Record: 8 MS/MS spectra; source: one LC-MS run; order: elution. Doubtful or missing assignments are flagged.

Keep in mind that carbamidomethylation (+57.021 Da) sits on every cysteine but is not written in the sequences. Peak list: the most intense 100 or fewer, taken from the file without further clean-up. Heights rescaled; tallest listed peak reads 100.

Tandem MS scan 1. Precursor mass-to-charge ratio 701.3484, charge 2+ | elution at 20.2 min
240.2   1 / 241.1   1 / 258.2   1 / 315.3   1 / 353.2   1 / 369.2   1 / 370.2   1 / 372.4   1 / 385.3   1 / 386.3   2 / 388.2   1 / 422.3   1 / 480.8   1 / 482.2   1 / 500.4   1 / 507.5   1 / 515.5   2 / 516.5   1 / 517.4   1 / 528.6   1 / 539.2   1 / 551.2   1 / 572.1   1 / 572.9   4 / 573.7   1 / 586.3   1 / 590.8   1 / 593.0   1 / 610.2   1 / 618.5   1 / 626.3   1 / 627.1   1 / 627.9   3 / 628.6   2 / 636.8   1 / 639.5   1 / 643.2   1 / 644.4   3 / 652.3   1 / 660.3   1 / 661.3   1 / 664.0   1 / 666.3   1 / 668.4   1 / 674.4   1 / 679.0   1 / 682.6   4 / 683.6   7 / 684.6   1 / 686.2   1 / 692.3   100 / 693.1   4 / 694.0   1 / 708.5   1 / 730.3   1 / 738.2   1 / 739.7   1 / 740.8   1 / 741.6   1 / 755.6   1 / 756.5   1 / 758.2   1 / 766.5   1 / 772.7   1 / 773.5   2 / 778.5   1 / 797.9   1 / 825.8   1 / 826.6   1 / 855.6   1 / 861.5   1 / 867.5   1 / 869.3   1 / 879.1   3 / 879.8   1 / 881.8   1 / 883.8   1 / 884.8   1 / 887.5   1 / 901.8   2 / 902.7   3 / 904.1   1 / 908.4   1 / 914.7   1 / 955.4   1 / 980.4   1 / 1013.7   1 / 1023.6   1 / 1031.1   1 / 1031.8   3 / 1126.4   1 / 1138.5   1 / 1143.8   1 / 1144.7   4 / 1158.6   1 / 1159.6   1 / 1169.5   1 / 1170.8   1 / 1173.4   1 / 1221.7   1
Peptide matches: {"EQLEEEEEAK[Label:13C(6)]R[Label:13C(6)]": "99%"}
Stretches of unproven order: E1-Q2, E7-R11
Fragment annotation:
644.4  y5
773.5  y6
902.7  y7
1031.8  y8
1144.7  y9
572.9  y9^2
627.9  y10-H2O^2
692.3  p-H2O^2

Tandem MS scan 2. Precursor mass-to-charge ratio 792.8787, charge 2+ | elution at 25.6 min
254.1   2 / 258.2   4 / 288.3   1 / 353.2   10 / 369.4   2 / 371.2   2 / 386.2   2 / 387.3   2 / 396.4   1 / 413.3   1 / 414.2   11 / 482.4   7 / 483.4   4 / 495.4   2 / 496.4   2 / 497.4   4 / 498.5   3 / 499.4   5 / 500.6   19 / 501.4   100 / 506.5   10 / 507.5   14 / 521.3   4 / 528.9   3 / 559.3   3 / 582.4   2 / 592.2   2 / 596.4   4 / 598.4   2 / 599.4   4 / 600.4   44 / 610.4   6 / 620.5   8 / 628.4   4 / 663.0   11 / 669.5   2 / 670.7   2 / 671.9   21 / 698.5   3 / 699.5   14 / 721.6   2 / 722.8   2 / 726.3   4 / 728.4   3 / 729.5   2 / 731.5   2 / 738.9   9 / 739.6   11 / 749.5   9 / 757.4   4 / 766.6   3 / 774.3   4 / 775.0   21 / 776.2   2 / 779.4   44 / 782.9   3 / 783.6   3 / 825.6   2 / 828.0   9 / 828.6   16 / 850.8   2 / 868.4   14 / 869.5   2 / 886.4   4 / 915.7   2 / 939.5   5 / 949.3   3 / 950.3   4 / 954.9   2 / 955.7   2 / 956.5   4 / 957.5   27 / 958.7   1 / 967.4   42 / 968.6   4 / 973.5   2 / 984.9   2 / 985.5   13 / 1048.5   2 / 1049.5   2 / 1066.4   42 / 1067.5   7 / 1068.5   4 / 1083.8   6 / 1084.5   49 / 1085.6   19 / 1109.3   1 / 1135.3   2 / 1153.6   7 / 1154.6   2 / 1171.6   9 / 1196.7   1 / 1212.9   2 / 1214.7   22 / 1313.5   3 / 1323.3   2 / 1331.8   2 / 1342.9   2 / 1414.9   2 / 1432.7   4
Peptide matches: {"ELQEQEEVVSCTK[Label:13C(6)]": "99%"}
Stretches of unproven order: none
Fragment annotation:
414.2  y3
501.4  y4
600.4  y5
699.5  y6
828.6  y7
957.5  y8
1214.7  y10
671.9  y11^2
728.4  y12^2
371.2  b3
500.6  b4
628.4  b5
757.4  b6
886.4  b7
985.5  b8
1084.5  b9
1171.6  b10
1331.8  b11
1432.7  b12
939.5  y8-H2O
663.0  y11-H2O^2
353.2  b3-H2O
482.4  b4-H2O
610.4  b5-H2O
868.4  b7-H2O
967.4  b8-H2O
1066.4  b9-H2O
1153.6  b10-H2O
1313.5  b11-H2O
958.7  y8 13C

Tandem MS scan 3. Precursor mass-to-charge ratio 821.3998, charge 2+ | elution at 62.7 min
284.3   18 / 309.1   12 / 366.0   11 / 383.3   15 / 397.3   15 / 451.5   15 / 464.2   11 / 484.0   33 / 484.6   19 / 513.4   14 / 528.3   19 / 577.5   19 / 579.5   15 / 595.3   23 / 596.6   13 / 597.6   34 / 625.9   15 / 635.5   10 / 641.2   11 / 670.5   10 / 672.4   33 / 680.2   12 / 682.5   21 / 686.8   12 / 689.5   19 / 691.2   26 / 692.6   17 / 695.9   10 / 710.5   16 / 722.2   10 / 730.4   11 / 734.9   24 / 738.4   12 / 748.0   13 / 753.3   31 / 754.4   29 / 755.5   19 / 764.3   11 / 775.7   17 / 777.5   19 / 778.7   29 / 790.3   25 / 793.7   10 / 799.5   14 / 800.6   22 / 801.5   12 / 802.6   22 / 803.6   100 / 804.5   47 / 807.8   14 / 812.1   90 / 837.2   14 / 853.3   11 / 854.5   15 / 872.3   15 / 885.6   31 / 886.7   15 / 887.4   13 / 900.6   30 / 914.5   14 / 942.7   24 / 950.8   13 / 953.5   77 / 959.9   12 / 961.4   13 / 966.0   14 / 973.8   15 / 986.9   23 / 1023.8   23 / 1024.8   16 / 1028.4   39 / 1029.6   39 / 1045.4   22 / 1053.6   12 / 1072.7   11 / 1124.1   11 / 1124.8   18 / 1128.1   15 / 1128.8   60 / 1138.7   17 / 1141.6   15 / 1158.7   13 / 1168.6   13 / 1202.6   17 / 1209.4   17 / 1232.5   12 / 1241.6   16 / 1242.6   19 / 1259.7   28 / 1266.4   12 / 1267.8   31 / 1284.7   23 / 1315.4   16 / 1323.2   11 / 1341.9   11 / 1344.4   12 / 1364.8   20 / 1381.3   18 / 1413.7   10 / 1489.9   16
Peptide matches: {"AGDMENAENILTVMK[Label:13C(6)]": "99%"}
Stretches of unproven order: A1-M4, N6-A7, E8-N9
Fragment annotation:
284.3  y2
383.3  y3
597.6  y5
710.5  y6
953.5  y8
1138.7  y10
1267.8  y11
689.5  b7
1045.4  b10
1158.7  b11
1259.7  b12
1489.9  b14
579.5  y5-H2O
692.6  y6-H2O
672.4  b7-NH3
914.5  b9-H2O
1141.6  b11-NH3
1241.6  b12-H2O
1242.6  b12-NH3
812.1  p-H2O^2

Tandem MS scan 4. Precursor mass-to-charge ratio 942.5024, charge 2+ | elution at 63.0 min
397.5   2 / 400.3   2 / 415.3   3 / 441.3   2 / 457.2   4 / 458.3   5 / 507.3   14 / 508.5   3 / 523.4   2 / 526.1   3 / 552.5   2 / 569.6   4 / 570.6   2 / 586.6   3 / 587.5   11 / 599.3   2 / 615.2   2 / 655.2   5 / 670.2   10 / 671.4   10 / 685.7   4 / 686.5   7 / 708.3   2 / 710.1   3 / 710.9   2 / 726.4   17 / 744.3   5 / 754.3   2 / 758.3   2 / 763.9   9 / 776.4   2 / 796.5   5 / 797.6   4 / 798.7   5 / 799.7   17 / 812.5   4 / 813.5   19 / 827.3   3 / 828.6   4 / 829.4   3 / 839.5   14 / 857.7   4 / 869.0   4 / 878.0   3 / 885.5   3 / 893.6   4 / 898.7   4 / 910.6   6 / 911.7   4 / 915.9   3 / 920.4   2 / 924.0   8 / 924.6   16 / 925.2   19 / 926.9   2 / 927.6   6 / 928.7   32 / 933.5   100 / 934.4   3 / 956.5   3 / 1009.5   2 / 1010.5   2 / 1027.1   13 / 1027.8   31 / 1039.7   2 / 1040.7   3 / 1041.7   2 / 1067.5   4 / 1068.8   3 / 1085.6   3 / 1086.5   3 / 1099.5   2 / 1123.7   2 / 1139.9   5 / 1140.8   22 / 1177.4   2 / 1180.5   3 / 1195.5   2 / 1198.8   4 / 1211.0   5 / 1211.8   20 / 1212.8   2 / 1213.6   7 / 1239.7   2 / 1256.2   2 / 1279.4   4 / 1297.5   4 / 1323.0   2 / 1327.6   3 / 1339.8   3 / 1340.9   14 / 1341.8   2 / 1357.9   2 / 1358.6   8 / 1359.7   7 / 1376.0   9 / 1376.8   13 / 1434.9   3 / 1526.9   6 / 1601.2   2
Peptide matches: {"EEVGEEAIVELVENGK[Label:13C(6)]K[Label:13C(6)]": "99%"}
Stretches of unproven order: E13-K17
Fragment annotation:
587.5  y5
686.5  y6
799.7  y7
928.7  y8
1027.8  y9
1140.8  y10
1211.8  y11
1340.9  y12
1526.9  y14
763.9  y14^2
813.5  y15^2
415.3  b4
956.5  b9
1085.6  b10
1198.8  b11
910.6  y8-H2O
1323.0  y12-H2O
726.4  b7-H2O
839.5  b8-H2O
933.5  p-H2O^2
911.7  y8-H2O 13C
1086.5  b10 13C
1212.8  y11 13C
1341.8  y12 13C

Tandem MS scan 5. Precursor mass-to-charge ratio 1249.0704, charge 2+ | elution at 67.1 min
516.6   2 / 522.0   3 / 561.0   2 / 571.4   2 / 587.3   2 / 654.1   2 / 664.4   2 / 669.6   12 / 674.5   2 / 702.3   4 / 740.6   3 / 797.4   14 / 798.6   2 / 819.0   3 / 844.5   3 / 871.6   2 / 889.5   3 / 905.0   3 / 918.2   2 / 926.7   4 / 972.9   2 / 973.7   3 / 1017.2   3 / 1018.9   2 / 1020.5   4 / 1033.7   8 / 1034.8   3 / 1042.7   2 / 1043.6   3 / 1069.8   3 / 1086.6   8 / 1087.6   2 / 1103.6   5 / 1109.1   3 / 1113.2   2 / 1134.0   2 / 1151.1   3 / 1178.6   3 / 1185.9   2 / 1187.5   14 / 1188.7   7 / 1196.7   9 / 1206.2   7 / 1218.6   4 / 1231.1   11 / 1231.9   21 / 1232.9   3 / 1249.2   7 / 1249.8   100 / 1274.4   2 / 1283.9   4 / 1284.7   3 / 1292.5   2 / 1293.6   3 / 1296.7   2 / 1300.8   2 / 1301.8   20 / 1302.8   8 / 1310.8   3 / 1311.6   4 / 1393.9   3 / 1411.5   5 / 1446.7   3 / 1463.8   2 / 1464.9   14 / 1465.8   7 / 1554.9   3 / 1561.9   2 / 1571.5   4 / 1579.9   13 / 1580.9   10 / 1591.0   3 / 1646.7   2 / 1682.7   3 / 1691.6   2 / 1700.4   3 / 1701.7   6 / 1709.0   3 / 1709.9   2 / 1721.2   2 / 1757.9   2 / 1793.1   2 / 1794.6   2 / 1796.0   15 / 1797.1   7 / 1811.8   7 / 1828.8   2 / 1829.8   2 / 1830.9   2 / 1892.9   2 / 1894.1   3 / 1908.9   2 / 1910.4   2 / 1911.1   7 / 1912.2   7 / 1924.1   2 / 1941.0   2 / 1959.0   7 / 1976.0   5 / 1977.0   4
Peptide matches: {"LCSLLDSEDYNTCEGAFGALQK[Label:13C(6)]": "99%"}
Stretches of unproven order: L1-L5, G18-K22
Fragment annotation:
669.6  y6
740.6  y7
797.4  y8
926.7  y9
1086.6  y10
1187.5  y11
1301.8  y12
1464.9  y13
1579.9  y14
1709.0  y15
1796.0  y16
1911.1  y17
587.3  b5
1033.7  b9
1196.7  b10
1310.8  b11
1757.9  b15
1828.8  b16
1976.0  b17
1178.6  b10-H2O
1293.6  b11-NH3
1811.8  b16-NH3
674.5  a6
798.6  y8 13C
1034.8  b9 13C
1087.6  y10 13C
1188.7  y11 13C
1302.8  y12 13C
1465.8  y13 13C
1580.9  y14 13C
1709.9  y15 13C
1797.1  y16 13C
1829.8  b16 13C
1912.2  y17 13C
1977.0  b17 13C

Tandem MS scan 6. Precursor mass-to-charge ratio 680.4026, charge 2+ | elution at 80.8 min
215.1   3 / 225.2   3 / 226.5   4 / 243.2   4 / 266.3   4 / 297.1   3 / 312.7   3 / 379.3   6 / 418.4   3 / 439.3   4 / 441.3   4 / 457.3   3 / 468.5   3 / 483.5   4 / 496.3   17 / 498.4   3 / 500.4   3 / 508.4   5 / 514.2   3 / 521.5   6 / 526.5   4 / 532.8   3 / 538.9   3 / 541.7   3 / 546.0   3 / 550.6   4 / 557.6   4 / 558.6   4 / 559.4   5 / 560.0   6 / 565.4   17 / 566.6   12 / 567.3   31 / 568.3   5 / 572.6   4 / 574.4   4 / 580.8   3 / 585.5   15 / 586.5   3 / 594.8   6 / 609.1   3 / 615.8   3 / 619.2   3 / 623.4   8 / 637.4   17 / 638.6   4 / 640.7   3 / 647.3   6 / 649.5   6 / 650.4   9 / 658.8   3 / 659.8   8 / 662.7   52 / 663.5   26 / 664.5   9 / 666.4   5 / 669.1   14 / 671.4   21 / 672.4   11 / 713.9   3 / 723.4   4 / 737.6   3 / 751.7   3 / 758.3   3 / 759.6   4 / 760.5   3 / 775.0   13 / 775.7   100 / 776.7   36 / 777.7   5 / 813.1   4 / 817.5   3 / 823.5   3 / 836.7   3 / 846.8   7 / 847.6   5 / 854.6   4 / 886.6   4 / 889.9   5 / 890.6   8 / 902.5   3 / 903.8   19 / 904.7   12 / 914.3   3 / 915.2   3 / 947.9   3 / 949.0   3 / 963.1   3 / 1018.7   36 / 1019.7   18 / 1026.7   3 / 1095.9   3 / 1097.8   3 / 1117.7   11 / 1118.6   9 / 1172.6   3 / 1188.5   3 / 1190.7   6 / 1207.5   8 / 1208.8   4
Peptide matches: {"ELVDGAPLWLLK[Label:13C(6)]": "99%"}
Stretches of unproven order: E1-L2, P7-L8
Fragment annotation:
266.3  y2
379.3  y3
565.4  y4
775.7  y6
903.8  y8
1018.7  y9
1117.7  y10
243.2  b2
457.3  b4
514.2  b5
585.5  b6
1207.5  b11
886.6  y8-NH3
225.2  b2-H2O
439.3  b4-H2O
496.3  b5-H2O
567.3  b6-H2O
215.1  a2
671.4  p-H2O^2
568.3  b6-H2O 13C
586.5  b6 13C
776.7  y6 13C
904.7  y8 13C
1019.7  y9 13C
1118.6  y10 13C

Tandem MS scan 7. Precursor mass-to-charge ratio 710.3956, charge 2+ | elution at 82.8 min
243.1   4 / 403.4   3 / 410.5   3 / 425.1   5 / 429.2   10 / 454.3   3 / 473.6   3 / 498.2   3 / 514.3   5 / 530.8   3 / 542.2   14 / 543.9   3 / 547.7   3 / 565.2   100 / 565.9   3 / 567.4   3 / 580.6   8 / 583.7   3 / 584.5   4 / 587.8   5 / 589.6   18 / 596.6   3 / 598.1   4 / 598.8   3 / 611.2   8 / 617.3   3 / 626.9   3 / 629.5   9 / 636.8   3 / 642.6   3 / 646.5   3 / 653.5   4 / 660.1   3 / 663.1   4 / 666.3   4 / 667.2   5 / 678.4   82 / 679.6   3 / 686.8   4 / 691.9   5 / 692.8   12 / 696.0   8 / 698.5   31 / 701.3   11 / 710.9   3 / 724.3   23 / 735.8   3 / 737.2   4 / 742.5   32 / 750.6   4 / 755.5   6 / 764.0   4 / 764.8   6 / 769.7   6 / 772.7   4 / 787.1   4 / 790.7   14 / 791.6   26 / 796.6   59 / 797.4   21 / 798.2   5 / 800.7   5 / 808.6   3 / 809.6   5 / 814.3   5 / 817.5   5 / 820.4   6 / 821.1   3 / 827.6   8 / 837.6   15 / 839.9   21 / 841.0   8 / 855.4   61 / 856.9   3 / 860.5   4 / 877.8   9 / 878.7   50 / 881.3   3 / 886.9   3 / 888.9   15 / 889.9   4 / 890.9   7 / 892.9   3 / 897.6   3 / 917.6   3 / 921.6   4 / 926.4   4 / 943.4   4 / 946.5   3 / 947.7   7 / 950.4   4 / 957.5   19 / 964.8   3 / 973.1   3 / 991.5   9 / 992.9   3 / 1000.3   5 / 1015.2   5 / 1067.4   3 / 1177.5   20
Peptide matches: {"LEWLSLLPDAEK[Label:13C(6)]": "99%"}
Stretches of unproven order: L1-E2, P8-K12
Fragment annotation:
565.2  y5
678.4  y6
791.6  y7
878.7  y8
991.5  y9
1177.5  y10
589.6  y10^2
243.1  b2
429.2  b3
542.2  b4
629.5  b5
742.5  b6
855.4  b7
860.5  y8-H2O
724.3  b6-H2O
837.6  b7-H2O
514.3  a4
701.3  p-H2O^2
679.6  y6 13C

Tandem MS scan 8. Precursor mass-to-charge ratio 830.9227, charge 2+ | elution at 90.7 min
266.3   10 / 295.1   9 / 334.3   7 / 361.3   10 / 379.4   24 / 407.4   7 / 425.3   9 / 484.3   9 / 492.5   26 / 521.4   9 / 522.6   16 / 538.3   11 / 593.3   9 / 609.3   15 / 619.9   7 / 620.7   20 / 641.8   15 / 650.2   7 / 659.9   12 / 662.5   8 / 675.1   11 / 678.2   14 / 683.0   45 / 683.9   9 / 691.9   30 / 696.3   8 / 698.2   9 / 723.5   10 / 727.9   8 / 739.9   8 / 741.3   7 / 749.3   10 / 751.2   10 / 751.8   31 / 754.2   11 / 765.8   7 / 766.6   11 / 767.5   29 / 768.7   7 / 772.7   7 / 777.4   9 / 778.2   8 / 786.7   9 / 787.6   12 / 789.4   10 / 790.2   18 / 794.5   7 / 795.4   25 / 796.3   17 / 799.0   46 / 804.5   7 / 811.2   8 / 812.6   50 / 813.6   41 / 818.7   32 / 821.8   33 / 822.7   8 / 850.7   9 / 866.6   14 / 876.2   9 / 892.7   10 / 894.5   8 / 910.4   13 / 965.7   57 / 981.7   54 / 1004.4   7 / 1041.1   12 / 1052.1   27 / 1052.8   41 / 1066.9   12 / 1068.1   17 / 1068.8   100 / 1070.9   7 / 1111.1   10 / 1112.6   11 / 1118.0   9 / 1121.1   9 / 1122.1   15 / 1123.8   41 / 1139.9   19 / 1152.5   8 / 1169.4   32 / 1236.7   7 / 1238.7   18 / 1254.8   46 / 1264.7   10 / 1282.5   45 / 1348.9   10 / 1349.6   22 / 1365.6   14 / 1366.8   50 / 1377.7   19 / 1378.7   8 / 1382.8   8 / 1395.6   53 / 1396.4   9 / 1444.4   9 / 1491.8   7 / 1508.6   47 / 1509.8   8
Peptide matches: {"FMQDASDVM[Oxidation]QLLLK[Label:13C(6)]": "70%", "FM[Oxidation]QDASDVMQLLLK[Label:13C(6)]": "30%"}
Fragment annotation (best match):
266.3  y2
379.4  y3
492.5  y4
620.7  y5
767.5  y6
866.6  y7
981.7  y8
1068.8  y9
1139.9  y10
1254.8  y11
1382.8  y12
691.9  y12^2
407.4  b3
593.3  b5
795.4  b7
894.5  b8
1169.4  b10
1282.5  b11
1395.6  b12
1508.6  b13
361.3  y3-H2O
1236.7  y11-H2O
662.5  b6-H2O
777.4  b7-H2O
1152.5  b10-NH3
1264.7  b11-H2O
1377.7  b12-H2O
1491.8  b13-NH3
821.8  p-H2O^2
768.7  y6 13C
1378.7  b12-H2O 13C
1396.4  b12 13C

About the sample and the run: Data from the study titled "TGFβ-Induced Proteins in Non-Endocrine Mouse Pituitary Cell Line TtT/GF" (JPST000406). The sample analysed here came from Mus musculus. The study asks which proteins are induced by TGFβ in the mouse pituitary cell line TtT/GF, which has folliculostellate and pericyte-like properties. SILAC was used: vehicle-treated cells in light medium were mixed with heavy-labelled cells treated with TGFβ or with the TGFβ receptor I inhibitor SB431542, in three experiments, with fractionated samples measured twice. Sample conditions: strain: TtT/GF; material: cultured cells; silac mix: vehicle (light) and TGFβ (heavy); fraction: fraction 2. Protease used: trypsin. Note that the instrument was LTQ Orbitrap. Fragment tolerance: 0.5 m/z.